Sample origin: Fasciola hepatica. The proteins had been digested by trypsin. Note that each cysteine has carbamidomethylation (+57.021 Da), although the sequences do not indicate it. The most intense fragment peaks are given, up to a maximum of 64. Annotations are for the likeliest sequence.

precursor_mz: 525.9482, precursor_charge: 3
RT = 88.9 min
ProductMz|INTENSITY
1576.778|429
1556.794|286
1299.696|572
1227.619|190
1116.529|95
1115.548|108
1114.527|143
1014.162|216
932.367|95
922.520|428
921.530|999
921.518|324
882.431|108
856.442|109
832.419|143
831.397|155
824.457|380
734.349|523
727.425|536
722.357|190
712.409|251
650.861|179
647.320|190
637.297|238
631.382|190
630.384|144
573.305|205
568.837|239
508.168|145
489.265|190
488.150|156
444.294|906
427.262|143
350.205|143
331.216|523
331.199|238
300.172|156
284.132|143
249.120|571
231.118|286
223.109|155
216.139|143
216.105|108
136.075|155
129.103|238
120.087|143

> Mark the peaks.
444.294 (y4+), 630.384 (y5+ +W), 727.425 (y6+ +P), 921.530 (y8+ +PP), 568.837 (y10++ +SK), 1299.696 (y11+ +Y), 427.262 (y4-NH3+), 637.297 (b5-H2O+), 734.349 (b6-H2O+), 831.397 (b7-H2O+), 1114.527 (b9-H2O+), 1227.619 (b10-H2O+), 249.120 (a2+), 300.172 (internal WI), 136.075 (imm(Y))

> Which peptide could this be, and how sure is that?
EFYSKPPPWIGVR
ID confidence: confident

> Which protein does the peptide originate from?
Alpha-tocopherol transfer protein (D915_000833, A0A4E0RHZ7), residues 275 to 287.

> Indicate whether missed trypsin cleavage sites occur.
Missed sites: 0.

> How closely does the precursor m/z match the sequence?
Expected m/z 525.9488; deviation -1.1 ppm.

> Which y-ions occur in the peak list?
y4, y5, y6, y8, y10 and y11.